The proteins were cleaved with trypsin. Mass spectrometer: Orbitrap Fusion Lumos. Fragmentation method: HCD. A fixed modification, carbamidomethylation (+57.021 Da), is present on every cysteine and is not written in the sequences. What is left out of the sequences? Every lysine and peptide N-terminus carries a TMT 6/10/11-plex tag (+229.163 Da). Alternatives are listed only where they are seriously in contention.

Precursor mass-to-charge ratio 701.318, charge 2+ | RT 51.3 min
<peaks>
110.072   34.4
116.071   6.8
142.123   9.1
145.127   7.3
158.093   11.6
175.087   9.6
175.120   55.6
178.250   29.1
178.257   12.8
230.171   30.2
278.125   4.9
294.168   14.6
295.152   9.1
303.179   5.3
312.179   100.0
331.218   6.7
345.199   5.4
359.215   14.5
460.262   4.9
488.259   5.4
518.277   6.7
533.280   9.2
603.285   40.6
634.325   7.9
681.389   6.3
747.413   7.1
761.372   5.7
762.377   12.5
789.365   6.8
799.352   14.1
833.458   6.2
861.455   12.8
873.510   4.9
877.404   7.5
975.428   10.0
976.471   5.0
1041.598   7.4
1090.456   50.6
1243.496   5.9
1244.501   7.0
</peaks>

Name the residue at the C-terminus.
Arginine [R].

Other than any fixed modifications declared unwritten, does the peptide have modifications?
None.

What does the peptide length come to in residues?
A total of 9 residues.

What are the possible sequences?
EEDWGEDHR [near certain]

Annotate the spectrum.
mz,ion
175.120,y1
312.179,y2
799.352,y6
359.215,b1
488.259,b2
603.285,b3
789.365,b4
975.428,b6
1090.456,b7
158.093,y1-NH3
294.168,y2-H2O
295.152,y2-NH3
331.218,a1
460.262,a2
761.372,a4
110.072,imm H
230.171,whole tag

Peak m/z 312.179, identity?
The annotation at m/z 312.179 is y2, which stands for the last 2 residues (HR), charge 1+.